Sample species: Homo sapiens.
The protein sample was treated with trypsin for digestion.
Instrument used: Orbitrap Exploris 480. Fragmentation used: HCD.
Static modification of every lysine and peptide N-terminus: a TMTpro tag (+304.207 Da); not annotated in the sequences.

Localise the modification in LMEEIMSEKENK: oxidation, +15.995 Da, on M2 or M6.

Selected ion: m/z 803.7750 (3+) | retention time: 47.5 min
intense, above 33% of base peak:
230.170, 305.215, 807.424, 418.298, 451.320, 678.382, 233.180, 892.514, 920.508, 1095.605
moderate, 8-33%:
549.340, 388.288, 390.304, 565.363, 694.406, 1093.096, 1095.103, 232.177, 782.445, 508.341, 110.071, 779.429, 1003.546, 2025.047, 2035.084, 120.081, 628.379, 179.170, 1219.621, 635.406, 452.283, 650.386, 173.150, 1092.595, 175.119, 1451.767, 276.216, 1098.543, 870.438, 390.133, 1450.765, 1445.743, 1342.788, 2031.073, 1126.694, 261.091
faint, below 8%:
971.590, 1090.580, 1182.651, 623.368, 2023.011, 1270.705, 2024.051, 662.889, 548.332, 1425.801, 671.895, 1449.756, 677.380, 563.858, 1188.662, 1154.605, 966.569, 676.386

Result: site M6, LMEEIM[Oxidation]SEKENK. The ions b3 at 678.382, b4 at 807.424 and b5 at 920.508 fit M6 and not M2.

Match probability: 99%
Annotated peaks: 305.215 = intact tag, 390.133 = int. MEE, 390.304 = a1, 418.298 = b1, 451.320 = y1, 548.332 = y2-17, 549.340 = b2, 563.858 = y4^2+, 565.363 = y2, 628.379 = y5^2+, 650.386 = a3, 662.889 = y6-18^2+, 671.895 = y6^2+, 677.380 = y3-17, 678.382 = b3, 694.406 = y3, 779.429 = a4, 782.445 = precursor-64^3+, 807.424 = b4, 892.514 = a5, 920.508 = b5, 1003.546 = b6-64, 1090.580 = b7-64, 1219.621 = b8-64, 1342.788 = y6